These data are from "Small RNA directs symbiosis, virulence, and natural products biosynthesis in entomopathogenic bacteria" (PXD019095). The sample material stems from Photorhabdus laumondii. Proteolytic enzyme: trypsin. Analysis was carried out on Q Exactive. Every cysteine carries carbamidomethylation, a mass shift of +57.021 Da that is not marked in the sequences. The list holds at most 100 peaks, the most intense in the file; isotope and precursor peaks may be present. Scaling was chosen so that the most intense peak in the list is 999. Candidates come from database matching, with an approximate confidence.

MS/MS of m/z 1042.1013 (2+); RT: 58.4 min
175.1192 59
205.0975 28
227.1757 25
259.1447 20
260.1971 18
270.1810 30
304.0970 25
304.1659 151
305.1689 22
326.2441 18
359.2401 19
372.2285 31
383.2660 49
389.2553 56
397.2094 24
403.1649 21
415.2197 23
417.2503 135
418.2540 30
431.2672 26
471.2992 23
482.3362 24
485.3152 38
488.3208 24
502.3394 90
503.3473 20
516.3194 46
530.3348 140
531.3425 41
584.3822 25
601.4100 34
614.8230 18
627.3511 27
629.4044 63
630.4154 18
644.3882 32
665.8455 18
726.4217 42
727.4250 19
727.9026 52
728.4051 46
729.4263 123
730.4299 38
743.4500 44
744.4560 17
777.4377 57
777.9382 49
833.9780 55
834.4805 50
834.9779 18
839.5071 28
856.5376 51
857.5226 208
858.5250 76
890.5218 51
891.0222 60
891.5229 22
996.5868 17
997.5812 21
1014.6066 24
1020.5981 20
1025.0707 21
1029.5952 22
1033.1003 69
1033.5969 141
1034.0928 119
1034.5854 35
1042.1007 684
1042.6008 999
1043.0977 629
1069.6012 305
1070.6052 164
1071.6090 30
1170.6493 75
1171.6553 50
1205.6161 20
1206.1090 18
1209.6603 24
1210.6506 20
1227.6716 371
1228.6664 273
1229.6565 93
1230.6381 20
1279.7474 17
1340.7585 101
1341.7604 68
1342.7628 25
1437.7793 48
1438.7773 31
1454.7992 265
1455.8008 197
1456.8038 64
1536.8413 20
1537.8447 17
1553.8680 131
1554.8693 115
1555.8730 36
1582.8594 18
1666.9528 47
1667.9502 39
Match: FGVLLVNLGTPDKPTTAAIR, 99%
Mods: none
Precursor error: +2.1 ppm
Explained intensity: 92%
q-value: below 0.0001
From protein: Ferrochelatase (hemH, Q7N0P6)
Observed mass: 2082.188 Da
Annotation:
* 175.1192 = y1
* 205.0975 = b2
* 227.1757 = internal LL
* 270.1810 = internal GVL
* 304.1659 = b3
* 305.1689 = b3 M+1
* 326.2441 = internal VLL
* 359.2401 = y3
* 383.2660 = internal GVLL
* 389.2553 = a4
* 417.2503 = b4
* 418.2540 = b4 M+1
* 502.3394 = a5
* 503.3473 = a5 M+1
* 530.3348 = b5
* 531.3425 = b5 M+1
* 601.4100 = a6
* 629.4044 = b6
* 630.4154 = b6 M+1
* 726.4217 = b14++
* 727.9026 = y14++
* 728.4051 = y14++ M+1
* 729.4263 = y7
* 730.4299 = y7 M+1
* 743.4500 = b7
* 744.4560 = b7 M+1
* 777.4377 = y15++
* 777.9382 = y15++ M+1
* 833.9780 = y16++
* 834.4805 = y16++ M+1
* 834.9779 = y16++ M+2
* 839.5071 = b8-NH3
* 856.5376 = b8
* 857.5226 = y8
* 858.5250 = y8 M+1
* 890.5218 = y17++
* 891.0222 = y17++ M+1
* 891.5229 = y17++ M+2
* 996.5868 = b10-H2O
* 997.5812 = b10-NH3
* 1014.6066 = b10
* 1033.1003 = precursor-H2O++
* 1033.5969 = precursor-NH3++
* 1034.0928 = precursor-NH3++ M+1
* 1034.5854 = precursor-NH3++ M+2
* 1042.1007 = precursor++
* 1042.6008 = precursor++ M+1
* 1043.0977 = precursor++ M+2
* 1069.6012 = y10
* 1070.6052 = y10 M+1
* 1071.6090 = y10 M+2
* 1170.6493 = y11
* 1171.6553 = y11 M+1
* 1209.6603 = b12-NH3
* 1210.6506 = b12-NH3 M+1
* 1227.6716 = y12
* 1228.6664 = y12 M+1
* 1229.6565 = y12 M+2
* 1340.7585 = y13
* 1341.7604 = y13 M+1
* 1342.7628 = y13 M+2
* 1437.7793 = y14-NH3
* 1438.7773 = y14-NH3 M+1
* 1454.7992 = y14
* 1455.8008 = y14 M+1
* 1456.8038 = y14 M+2
* 1536.8413 = y15-NH3
* 1537.8447 = y15-NH3 M+1
* 1553.8680 = y15
* 1554.8693 = y15 M+1
* 1555.8730 = y15 M+2
* 1666.9528 = y16
* 1667.9502 = y16 M+1